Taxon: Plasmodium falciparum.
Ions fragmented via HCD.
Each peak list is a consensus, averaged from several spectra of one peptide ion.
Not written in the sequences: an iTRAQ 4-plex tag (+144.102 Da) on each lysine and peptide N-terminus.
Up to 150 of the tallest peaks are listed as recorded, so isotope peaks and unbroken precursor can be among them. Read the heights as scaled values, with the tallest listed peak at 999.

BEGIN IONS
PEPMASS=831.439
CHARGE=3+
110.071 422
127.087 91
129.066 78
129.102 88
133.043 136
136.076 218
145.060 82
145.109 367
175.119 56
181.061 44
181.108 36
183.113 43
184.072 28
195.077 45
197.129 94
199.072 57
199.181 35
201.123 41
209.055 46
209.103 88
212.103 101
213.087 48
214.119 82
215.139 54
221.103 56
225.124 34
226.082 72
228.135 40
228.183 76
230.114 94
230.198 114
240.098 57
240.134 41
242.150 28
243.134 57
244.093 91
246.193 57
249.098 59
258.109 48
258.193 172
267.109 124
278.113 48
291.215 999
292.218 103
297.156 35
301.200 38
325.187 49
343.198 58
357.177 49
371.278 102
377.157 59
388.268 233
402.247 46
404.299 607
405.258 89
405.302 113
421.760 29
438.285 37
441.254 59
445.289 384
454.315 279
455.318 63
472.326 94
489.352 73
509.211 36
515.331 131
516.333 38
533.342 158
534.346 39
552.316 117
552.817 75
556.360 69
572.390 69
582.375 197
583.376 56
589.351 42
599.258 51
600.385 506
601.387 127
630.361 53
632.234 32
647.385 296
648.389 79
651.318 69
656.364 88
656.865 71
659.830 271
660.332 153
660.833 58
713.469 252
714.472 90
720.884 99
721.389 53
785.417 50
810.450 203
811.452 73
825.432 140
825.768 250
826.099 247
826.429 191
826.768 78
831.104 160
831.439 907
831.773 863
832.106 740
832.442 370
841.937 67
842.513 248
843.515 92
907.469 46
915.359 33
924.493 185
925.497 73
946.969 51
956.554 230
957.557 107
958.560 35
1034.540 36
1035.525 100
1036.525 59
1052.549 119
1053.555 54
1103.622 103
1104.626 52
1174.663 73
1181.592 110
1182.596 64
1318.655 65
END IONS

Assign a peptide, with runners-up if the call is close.
LLTQLENFAHEQNYNELK
Probability correct: 0.99

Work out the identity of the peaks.
imm(H) = 110.071; imm(Y) = 136.076; tag ion = 145.109; int(AH-CO) = 181.108; int(LT-H2O) = 197.129; int(AH) = 209.103; int(TQ-H2O) = 212.103; int(LT) = 215.139; int(LE-H2O) = 225.124; int(EN-H2O) = 226.082; int(TQ) = 230.114; a1+ = 230.198; int(EQ-H2O) = 240.098; int(QL) = 242.150; int(LE) = 243.134; int(EN) = 244.093; int(HE-H2O) = 249.098; int(EQ) = 258.109; b1+ = 258.193; int(HE) = 267.109; int(NY) = 278.113; y1+ = 291.215; y1+ iso1 = 292.218; int(LTQ-H2O) = 325.187; int(LTQ) = 343.198; int(LEN) = 357.177; b2+ = 371.278; y2+ = 404.299; y2+ iso1 = 405.302; b3-H2O+ = 454.315; b3-H2O+ iso1 = 455.318; b3+ = 472.326; int(HEQN) = 509.211; y3-H2O+ = 515.331; y3-H2O+ iso1 = 516.333; y3+ = 533.342; y3+ iso1 = 534.346; a4+ = 572.390; b4-H2O+ = 582.375; b4-H2O+ iso1 = 583.376; b4+ = 600.385; b4+ iso1 = 601.387; y4-NH3+ = 630.361; y4+ = 647.385; y4+ iso1 = 648.389; y9-NH3++ = 651.318; b10++ = 656.364; b10++ iso1 = 656.865; y9++ = 659.830; y9++ iso1 = 660.332; y9++ iso2 = 660.833; b5+ = 713.469; b5+ iso1 = 714.472; b11++ = 720.884; b11++ iso1 = 721.389; y5+ = 810.450; y5+ iso1 = 811.452; parent-H2O+++ = 825.432; parent-NH3+++ = 825.768; parent-NH3+++ iso1 = 826.099; parent-NH3+++ iso2 = 826.429; parent-NH3+++ iso3 = 826.768; parent+++ = 831.439; parent+++ iso1 = 831.773; parent+++ iso2 = 832.106; parent+++ iso3 = 832.442; b13++ = 841.937; b6+ = 842.513; b6+ iso1 = 843.515; y6-NH3+ = 907.469; y6+ = 924.493; y6+ iso1 = 925.497; y14++ = 946.969; b7+ = 956.554; b7+ iso1 = 957.557; b7+ iso2 = 958.560; y7-H2O+ = 1034.540; y7-NH3+ = 1035.525; y7-NH3+ iso1 = 1036.525; y7+ = 1052.549; y7+ iso1 = 1053.555; b8+ = 1103.622; b8+ iso1 = 1104.626; b9+ = 1174.663; y8+ = 1181.592; y8+ iso1 = 1182.596; y9+ = 1318.655

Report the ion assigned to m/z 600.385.
The identity of the m/z 600.385 peak is b4+: the first 4 residues (LLTQ), charge 1+.